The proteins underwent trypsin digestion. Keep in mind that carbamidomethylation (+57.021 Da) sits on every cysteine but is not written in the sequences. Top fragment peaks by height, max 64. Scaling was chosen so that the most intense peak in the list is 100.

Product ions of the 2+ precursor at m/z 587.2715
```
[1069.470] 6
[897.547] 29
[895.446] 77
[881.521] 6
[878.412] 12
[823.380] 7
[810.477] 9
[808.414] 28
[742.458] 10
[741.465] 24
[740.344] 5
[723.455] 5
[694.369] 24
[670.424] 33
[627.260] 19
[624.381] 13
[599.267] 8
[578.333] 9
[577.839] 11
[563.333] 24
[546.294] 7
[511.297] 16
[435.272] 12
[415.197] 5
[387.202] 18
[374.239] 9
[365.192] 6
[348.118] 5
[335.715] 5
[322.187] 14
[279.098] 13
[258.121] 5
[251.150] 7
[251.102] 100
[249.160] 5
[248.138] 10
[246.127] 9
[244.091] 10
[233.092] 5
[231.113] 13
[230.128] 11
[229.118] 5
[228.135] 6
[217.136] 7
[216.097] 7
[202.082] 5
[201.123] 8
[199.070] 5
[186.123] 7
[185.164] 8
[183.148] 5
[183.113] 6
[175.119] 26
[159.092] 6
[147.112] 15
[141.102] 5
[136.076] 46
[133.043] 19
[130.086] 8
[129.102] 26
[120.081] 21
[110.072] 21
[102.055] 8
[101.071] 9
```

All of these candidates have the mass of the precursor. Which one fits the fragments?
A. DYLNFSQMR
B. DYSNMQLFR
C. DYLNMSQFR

B, DYSNMQLFR.

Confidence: 0.99
Assignments: 175.119 is y1+ +R | 322.187 is y2+ +F | 435.272 is y3+ +L | 563.333 is y4+ +Q | 694.369 is y5+ +M | 808.414 is y6+ +N | 895.446 is y7+ +S | 279.098 is b2+ +DY | 878.412 is y7-NH3+ | 348.118 is b3-H2O+ | 251.102 is a2+ | 202.082 is SN internal | 101.071 is imm Q | 120.081 is imm F | 136.076 is imm Y